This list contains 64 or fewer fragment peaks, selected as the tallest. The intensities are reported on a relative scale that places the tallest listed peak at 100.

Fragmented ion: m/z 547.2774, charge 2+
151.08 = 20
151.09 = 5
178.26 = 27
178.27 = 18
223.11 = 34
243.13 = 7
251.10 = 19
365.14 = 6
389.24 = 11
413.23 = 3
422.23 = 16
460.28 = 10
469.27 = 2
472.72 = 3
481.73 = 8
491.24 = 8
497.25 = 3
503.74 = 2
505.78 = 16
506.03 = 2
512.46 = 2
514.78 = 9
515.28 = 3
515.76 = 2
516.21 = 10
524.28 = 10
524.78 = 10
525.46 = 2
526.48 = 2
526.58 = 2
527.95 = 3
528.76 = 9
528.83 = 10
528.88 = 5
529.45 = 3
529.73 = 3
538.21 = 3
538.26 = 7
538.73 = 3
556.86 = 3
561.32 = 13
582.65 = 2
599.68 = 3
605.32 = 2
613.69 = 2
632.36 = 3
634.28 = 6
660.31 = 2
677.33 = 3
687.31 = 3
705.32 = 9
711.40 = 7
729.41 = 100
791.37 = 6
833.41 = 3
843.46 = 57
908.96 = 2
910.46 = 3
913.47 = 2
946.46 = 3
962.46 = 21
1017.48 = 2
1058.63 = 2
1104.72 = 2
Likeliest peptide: SYNPATAKEI, probability 99%
PTMs: none
Formula: C48H76N12O17
Backbone bonds with an ion: 8 of 9
Protein: Carbonic anhydrase 1 (CA1, P00915)
Taxon: Homo sapiens
Order not fixed by the main ion series: S1-Y2
Ion assignments:
223.11: a(2)
243.13: y(2)-H2O
251.10: b(2)
365.14: b(3)
389.24: y(3)
413.23: y(8)-H2O²⁺
422.23: y(8)²⁺
460.28: y(4)
469.27: internal PATAK
472.72: b(9)-H2O²⁺
481.73: b(9)²⁺
516.21: b(5)-NH3
561.32: y(5)
632.36: y(6)
634.28: b(6)
687.31: b(7)-H2O
705.32: b(7)
711.40: y(7)-H2O
729.41: y(7)
833.41: b(8)
843.46: y(8)
962.46: b(9)

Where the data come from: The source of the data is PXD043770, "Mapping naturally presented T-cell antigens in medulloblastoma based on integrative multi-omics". Organism: Homo sapiens. Experimental condition: material: brain tumor tissue; clinical group: medulloblastoma; extract: HLA class I immunoprecipitation (W6/32). Take into account that no protease digestion was applied to these peptides. Mass spectrometer: Orbitrap Fusion Lumos. Fragmentation method: CID.